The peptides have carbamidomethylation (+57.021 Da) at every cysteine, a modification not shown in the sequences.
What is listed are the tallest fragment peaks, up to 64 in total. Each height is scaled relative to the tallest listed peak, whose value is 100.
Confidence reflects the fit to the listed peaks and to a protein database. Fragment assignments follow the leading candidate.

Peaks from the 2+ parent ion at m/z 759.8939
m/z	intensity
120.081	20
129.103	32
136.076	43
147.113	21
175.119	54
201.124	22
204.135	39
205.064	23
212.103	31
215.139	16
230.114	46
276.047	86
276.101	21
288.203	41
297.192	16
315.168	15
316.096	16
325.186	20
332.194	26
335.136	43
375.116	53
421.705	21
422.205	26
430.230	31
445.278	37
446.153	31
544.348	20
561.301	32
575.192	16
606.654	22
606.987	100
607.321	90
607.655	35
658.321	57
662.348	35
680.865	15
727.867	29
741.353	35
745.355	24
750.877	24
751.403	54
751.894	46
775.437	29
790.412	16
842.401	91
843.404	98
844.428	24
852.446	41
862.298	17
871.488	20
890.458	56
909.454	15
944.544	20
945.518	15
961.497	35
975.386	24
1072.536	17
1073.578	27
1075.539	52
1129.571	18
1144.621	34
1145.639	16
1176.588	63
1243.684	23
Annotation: y1+ +R (175.12), y2+ +L (288.20), y5+ +GTD (561.30), y6+ +T (662.35), y7+ +L (775.44), y8+ +D (890.46), y9+ +A (961.50), y10+ +N (1075.54), y11+ +T (1176.59), b3+ +GAT (230.11), b3-H2O+ (212.10), b4-H2O+ (325.19), TLTN internal (430.23)
Call: GATLTNADLTGTDLR - 0.99
Molecular formula: C62H107N19O25
Theoretical neutral mass: 1517.7686 Da
Mass error: +3.1 ppm
Explained intensity: 24%
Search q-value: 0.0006
Precursor neutral mass: 1517.773 Da

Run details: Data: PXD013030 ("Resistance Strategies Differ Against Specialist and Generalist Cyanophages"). Experimental condition: organism: Synechococcus; treatment: cyanophage infection. The sample was digested using trypsin. MS/MS on Q Exactive, fragmentation by HCD.